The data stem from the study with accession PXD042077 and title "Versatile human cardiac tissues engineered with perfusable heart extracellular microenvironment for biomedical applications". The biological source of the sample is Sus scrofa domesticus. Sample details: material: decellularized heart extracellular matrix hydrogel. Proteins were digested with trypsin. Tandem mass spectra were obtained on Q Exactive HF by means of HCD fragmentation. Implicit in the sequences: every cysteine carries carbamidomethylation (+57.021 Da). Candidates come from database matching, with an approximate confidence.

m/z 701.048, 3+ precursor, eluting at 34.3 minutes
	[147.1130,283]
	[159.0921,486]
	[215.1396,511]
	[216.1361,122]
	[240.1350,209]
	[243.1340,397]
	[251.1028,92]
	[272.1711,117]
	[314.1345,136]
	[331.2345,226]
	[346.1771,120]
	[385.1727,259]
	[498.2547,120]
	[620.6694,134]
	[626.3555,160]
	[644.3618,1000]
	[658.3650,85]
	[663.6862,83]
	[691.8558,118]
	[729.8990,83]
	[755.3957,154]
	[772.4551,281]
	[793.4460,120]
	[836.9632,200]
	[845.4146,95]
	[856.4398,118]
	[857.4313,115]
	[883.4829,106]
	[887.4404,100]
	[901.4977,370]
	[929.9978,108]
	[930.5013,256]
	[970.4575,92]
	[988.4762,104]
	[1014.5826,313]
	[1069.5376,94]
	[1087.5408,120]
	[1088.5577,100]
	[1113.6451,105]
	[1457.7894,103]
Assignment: IEWSKNETVIEKPTDALK (confident, 99%)
Elemental formula: C94H153N23O31 | Intensity explained: 73% | Bonds covered: 10 of 17 | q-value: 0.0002 | Neutral mass: 2100.122 Da | Order not shown by the fragments: I1-E2, K5-T8, P13-D15, A16-L17
Assignments: 147.1130 = y1, 159.0921 = imm. W, 215.1396 = a2, 216.1361 = SK internal, 243.1340 = b2, 314.1345 = PTD internal, 331.2345 = y3, 385.1727 = PTDA internal, 498.2547 = PTDAL internal, 626.3555 = y6-18, 644.3618 = y6, 772.4551 = y7, 793.4460 = y14^2, 836.9632 = y15^2, 883.4829 = y8-18, 901.4977 = y8, 929.9978 = y16^2, 970.4575 = b8-18, 988.4762 = b8, 1014.5826 = y9, 1069.5376 = b9-18, 1087.5408 = b9, 1113.6451 = y10